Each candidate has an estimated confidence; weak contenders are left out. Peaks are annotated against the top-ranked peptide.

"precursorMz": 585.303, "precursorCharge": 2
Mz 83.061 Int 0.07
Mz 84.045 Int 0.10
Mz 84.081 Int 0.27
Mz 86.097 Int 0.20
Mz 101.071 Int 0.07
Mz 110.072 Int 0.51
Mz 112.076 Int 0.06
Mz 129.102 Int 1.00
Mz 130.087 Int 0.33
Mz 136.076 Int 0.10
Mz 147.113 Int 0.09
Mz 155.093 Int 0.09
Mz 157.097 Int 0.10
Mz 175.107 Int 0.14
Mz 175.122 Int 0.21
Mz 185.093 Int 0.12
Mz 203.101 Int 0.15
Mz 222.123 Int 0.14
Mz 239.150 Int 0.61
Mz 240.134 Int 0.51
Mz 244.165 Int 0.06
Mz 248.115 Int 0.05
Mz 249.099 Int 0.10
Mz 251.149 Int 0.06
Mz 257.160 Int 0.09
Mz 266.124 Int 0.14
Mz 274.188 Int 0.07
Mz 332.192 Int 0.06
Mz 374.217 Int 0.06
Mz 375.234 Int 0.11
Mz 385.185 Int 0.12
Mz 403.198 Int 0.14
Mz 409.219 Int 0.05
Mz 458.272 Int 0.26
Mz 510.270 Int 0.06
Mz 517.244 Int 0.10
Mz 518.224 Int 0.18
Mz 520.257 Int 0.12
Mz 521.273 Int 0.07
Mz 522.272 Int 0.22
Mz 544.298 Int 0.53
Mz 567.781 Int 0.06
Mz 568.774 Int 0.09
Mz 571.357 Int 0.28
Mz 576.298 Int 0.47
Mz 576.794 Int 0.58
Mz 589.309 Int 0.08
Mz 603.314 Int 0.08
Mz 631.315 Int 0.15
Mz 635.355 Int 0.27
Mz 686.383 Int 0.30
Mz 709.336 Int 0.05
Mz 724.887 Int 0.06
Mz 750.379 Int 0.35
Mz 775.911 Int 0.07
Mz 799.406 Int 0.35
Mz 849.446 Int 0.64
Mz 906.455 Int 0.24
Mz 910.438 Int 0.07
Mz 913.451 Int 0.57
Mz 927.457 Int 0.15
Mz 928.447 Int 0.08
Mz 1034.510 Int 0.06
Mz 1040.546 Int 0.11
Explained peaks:
175.122 → y1 +R
274.188 → y2 +V
375.234 → y3 +T
522.272 → y4 +M[+15.9949]
635.355 → y5 +I
750.379 → y6 +D
913.451 → y7 +Y
521.273 → y8^2+ +K
257.160 → b2 +QK
458.272 → y4-64
571.357 → y5-64
686.383 → y6-64
849.446 → y7-64
239.150 → b2-18
240.134 → b2-17
403.198 → b3-17
517.244 → b4-18
518.224 → b4-17
631.315 → b5-17
101.071 → a1
576.298 → prec-18^2+
576.794 → prec-17^2+
84.045 → imm(Q-17)
84.081 → imm(K-17)
86.097 → imm(L/I)
136.076 → imm(Y)
Proposed sequence: QKYDIM[+15.9949]TVR, 99%
PTMs: oxidation on M6 | Calculated mass: 1168.5910 Da | Backbone bonds with an ion: 8 of 8 | Protein: Isoform B1e16 of Troponin T, fast skeletal muscle (Tnnt3, Q9QZ47-7) | Residues whose order the peaks leave open: none

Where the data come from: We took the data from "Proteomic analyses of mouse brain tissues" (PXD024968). The sample under study is from Mus musculus. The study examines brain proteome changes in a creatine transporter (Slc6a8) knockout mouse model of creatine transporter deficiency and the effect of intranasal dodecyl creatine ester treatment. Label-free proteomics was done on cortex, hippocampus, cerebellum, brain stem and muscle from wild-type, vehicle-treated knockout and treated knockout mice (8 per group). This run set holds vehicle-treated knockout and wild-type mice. Protein digestion was performed with trypsin. Mass spectrometer: Q Exactive HF. Fragmentation method: HCD.